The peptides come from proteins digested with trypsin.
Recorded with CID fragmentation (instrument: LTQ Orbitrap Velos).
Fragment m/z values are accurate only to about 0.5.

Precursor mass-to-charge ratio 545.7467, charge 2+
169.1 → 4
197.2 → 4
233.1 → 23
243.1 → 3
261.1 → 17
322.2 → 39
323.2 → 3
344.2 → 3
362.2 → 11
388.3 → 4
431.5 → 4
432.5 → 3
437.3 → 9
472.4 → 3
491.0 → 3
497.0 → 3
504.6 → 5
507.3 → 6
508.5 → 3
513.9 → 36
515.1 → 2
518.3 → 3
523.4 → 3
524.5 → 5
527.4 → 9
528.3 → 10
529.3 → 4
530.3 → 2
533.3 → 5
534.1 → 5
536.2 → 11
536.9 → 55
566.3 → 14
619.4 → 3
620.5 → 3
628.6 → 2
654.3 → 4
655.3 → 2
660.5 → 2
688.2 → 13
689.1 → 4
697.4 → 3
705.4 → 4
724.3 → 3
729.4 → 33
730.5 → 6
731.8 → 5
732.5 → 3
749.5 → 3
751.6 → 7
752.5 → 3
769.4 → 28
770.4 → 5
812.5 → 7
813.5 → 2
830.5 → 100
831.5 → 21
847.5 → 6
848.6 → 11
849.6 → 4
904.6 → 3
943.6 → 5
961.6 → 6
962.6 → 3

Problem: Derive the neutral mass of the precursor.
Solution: Evaluating 2 × (m/z − 1.00728) gives 1089.479 Da.

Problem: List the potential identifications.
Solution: M[+15.9949]ITYEDFR (0.99)

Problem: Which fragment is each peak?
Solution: a2 = 233.1, b2-H2O = 243.1, b2 = 261.1, y2 = 322.2, b3-H2O = 344.2, b3 = 362.2, y3 = 437.3, b4-H2O = 507.3, p-H2O 2+ = 536.9, y4 = 566.3, b5 = 654.3, y5 = 729.4, y5 M+1 = 730.5, b6 = 769.4, b6 M+1 = 770.4, y6-H2O = 812.5, y6 = 830.5, y6 M+1 = 831.5, y7 = 943.6

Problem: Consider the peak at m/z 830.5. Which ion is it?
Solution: m/z 830.5 represents y6, namely the last 6 residues (TYEDFR), charge 1+.

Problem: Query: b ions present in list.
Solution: b2, b3, b5 and b6.

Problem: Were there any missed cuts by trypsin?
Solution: Zero.

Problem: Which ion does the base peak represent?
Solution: The ion observed at m/z 830.5 is y6. It represents the last 6 residues (TYEDFR), charge 1+.